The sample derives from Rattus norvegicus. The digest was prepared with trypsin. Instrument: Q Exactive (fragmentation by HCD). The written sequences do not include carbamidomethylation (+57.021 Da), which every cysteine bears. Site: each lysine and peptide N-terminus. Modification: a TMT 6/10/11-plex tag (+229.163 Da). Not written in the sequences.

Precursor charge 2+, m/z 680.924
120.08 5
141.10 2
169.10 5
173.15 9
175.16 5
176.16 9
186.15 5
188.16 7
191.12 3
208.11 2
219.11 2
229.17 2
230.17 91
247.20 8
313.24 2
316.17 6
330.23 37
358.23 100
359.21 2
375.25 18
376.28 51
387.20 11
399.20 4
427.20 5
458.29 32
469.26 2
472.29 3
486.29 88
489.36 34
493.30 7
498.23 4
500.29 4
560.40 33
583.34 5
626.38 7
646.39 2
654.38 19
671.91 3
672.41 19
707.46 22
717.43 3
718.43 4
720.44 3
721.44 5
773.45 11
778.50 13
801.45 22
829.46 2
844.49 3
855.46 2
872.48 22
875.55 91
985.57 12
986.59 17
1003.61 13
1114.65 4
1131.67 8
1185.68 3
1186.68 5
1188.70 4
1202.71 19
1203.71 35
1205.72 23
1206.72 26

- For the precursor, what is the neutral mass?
  Neutral mass = 2 × (m/z − 1.00728) = 1359.833 Da.

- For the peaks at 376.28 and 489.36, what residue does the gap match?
  The distance between the peaks is 113.08, which fits the residue mass of leucine or isoleucine (L/I), 113.08.

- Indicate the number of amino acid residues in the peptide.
  Residues: 8.

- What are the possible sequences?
  QQPAFALK
Assignment confidence: near certain, 99%
Also possible: none close

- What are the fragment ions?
  - immonium F, 120.08
- int. PA-CO, 141.10
- int. PA, 169.10
- int. AF-CO, 191.12
- int. AF, 219.11
- tag ion, 230.17
- int. PAF, 316.17
- a1, 330.23
- b1, 358.23
- y1, 376.28
- int. PAFA, 387.20
- a2, 458.29
- b2-NH3, 469.26
- b2, 486.29
- y2, 489.36
- int. PAFAL, 500.29
- y3, 560.40
- b3, 583.34
- a4, 626.38
- b4, 654.38
- p-H2O 2+, 671.91
- p-NH3 2+, 672.41
- y4, 707.46
- a5, 773.45
- y5, 778.50
- b5, 801.45
- a6, 844.49
- b6-NH3, 855.46
- b6, 872.48
- y6, 875.55
- b7, 985.57
- y7-NH3, 986.59
- y7, 1003.61

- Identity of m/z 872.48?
  The peak at m/z 872.48 is the ion b6, which here means the first 6 residues (QQPAFA), charge 1+.

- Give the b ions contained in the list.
  b1, b2, b3, b4, b5, b6 and b7.